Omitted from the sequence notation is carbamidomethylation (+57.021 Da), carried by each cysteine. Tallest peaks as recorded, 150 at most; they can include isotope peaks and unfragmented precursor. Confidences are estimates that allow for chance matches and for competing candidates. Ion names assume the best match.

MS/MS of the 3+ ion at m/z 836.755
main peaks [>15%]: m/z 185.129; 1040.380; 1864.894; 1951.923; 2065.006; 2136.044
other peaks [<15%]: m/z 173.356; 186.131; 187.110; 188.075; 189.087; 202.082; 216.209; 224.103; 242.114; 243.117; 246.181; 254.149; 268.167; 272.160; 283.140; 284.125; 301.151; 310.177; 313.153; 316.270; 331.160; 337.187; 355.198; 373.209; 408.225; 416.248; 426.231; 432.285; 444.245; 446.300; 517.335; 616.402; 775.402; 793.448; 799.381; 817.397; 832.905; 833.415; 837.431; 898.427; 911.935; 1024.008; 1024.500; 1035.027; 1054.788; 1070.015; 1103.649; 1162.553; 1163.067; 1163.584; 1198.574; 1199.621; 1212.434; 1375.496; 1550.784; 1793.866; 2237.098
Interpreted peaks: y2 +VK = 246.18, y4 +SL = 446.30, y5 +A = 517.34, y6 +V = 616.40, y14++ = 775.40, y15++ +D = 832.91, y16 +E = 1793.87, y17 +A = 1864.89, y18 +S = 1951.92, y19 +L = 2065.01, y20 +A = 2136.04, y21 +T = 2237.10, b2 +LA = 185.13, b3 +S = 272.16, b4 +T = 373.21, b5 +A = 444.25, y19-H2O++ = 1024.01, b3-H2O = 254.15, b4-H2O = 355.20, b5-H2O = 426.23, a5 = 416.25, internal ST = 189.09, internal ASTA = 331.16, b2 M+1 = 186.13
First choice: LASTALSAEDCSAEKKDDVASLVK
Probability: 99%
PTMs: only the fixed ones
Formula: C104H178N28O41S
Monoisotopic mass: 2507.2425 Da
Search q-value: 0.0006
Neutral mass: 2507.243 Da
Residues the ladder does not order: L1-A2, C11-D18, S21-L22, V23-K24

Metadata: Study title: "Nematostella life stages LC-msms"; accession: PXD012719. Derived from Nematostella vectensis. Enzyme used for proteolysis: trypsin. Measurements were performed with Q Exactive as the instrument. These are deconvoluted peaks, so an ion of higher charge, the precursor included, can appear at its 1+ m/z.